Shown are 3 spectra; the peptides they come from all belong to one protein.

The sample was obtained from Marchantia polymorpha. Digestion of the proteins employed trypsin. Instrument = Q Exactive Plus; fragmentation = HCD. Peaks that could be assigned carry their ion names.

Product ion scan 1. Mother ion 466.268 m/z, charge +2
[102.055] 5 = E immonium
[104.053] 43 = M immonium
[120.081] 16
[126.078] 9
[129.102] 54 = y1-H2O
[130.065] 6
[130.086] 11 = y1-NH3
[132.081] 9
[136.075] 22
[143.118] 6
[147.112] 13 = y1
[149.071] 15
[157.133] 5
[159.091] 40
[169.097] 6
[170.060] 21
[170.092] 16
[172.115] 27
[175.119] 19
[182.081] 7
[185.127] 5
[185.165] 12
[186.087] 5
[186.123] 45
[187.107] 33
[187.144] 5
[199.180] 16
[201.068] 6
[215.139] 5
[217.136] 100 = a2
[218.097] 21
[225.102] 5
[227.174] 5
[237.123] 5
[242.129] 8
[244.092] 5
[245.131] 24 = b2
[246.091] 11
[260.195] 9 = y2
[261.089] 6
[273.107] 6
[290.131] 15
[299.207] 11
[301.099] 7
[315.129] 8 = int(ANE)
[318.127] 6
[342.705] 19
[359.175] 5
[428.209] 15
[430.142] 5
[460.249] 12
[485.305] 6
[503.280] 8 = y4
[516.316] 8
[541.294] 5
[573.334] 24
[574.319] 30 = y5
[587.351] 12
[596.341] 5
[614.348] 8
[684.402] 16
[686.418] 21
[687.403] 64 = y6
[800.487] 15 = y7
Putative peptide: MLLANEIK
Probability: 99%

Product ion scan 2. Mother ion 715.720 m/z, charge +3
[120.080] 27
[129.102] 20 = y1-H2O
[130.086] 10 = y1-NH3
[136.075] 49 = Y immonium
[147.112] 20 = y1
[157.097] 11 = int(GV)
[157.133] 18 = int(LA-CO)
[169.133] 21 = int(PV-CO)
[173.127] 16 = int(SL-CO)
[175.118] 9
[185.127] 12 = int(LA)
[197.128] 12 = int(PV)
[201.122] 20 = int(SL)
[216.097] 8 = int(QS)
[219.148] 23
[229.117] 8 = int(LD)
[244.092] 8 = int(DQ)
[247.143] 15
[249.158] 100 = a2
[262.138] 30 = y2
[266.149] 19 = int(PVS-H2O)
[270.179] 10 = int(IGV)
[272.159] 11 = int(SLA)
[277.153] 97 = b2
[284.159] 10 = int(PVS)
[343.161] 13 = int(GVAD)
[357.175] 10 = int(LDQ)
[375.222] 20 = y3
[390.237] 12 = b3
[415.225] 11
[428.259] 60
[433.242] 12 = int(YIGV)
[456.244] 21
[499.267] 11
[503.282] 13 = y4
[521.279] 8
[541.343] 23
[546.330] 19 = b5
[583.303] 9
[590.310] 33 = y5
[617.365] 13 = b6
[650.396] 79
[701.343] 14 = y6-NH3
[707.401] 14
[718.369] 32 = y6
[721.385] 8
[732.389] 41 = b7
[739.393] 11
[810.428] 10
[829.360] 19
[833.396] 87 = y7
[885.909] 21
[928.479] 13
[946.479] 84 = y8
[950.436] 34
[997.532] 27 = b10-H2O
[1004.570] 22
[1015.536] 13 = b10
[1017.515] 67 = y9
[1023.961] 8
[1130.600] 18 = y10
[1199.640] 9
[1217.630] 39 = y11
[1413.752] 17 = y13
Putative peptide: IYIGVADPVSLALDQSQLDK
Probability: 99%

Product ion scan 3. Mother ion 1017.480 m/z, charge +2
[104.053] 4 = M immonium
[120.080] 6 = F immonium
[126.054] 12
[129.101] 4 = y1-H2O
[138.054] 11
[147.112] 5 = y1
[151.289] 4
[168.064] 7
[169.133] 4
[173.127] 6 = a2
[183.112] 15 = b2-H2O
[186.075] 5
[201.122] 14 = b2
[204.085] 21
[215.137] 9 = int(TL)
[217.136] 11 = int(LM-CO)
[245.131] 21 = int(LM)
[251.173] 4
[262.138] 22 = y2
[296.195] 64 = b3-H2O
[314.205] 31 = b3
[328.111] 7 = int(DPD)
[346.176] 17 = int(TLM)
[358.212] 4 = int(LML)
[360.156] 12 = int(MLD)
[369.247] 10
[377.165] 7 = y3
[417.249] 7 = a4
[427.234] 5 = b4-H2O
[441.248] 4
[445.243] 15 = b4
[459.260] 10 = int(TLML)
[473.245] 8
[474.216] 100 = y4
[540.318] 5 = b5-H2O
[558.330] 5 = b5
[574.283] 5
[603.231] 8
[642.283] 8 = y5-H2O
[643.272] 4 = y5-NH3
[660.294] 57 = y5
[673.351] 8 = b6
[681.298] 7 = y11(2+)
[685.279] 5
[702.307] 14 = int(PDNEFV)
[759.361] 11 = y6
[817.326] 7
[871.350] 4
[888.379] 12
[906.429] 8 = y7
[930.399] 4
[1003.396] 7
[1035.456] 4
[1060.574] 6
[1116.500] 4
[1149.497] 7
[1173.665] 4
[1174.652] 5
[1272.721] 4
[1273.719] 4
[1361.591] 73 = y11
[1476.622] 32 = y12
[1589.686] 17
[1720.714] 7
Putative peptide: VTLMLDPDNEFVWPDDK
Probability: 99%

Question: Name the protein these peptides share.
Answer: NAD(P)H-quinone oxidoreductase subunit M, chloroplastic (AXG93_4776s1130, A0A176VSD7).

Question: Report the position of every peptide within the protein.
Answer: IYIGVADPVSLALDQSQLDK (131-150), VTLMLDPDNEFVWPDDK (151-167), MLLANEIK (206-213).

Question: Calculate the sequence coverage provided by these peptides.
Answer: In residues: 45 of 243, or 19%.